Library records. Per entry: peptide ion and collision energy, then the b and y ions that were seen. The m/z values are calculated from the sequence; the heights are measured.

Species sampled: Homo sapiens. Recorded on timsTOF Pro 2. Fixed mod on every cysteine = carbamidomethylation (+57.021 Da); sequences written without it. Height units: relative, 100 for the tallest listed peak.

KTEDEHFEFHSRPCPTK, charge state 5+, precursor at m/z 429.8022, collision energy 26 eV
345.213 58 y3
423.219 68 y7(2+)
474.219 100 b4
491.748 81 y8(2+)
565.282 60 y9(2+)
603.262 83 b5
629.803 81 y10(2+)
703.338 88 y11(2+)
740.321 75 b6
772.350 34 b12(2+)
836.388 10 y13(2+)
982.489 66 y8
1016.432 49 b8

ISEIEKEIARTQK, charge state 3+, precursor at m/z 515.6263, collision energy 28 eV
201.123 16 b2
330.166 5 b3
376.219 15 y3
487.293 13 y8(2+)
507.279 10 b9(2+)
532.320 13 y4
551.814 23 y9(2+)
572.293 13 b5
603.357 15 y5
608.356 24 y10(2+)
672.878 66 y11(2+)
699.883 22 b12(2+)
700.388 2 b6
716.394 100 y12(2+)
716.441 16 y6
829.430 12 b7
845.484 14 y7
942.514 7 b8
973.579 17 y8
1102.621 11 y9
1215.706 12 y10

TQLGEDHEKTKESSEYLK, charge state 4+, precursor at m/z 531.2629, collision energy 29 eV
230.114 78 b2
343.198 60 b3
423.260 72 y3
492.256 50 y8(2+)
542.780 97 y9(2+)
552.303 61 y4
639.335 60 y5
671.348 90 y11(2+)
726.367 80 y6
797.391 58 y13(2+)
850.392 100 b15(2+)
855.409 35 y7
890.423 93 y15(2+)
910.390 52 b8

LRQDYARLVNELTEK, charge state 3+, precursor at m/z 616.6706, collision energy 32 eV
377.203 38 y3
398.251 53 b3
490.287 40 y4
508.785 42 b8(2+)
513.278 62 b4
615.341 23 b10(2+)
668.367 51 y11(2+)
676.341 32 b5
679.862 49 b11(2+)
736.404 63 b12(2+)
786.928 100 b13(2+)
789.910 28 y13(2+)
832.441 31 y7
851.450 42 b14(2+)
945.525 27 y8
1016.564 22 b8

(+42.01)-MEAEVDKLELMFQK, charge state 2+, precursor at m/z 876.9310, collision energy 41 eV
275.171 54 y2
303.101 100 b2
374.138 52 b3
422.240 94 y3
503.181 64 b4
553.280 59 y4
602.249 68 b5
666.364 25 y5
717.276 37 b6
795.407 45 y6
845.371 33 b7
958.455 93 b8
1036.586 57 y8
1087.498 47 b9
1151.613 73 y9
1200.582 39 b10
1250.681 28 y10
1450.761 38 y12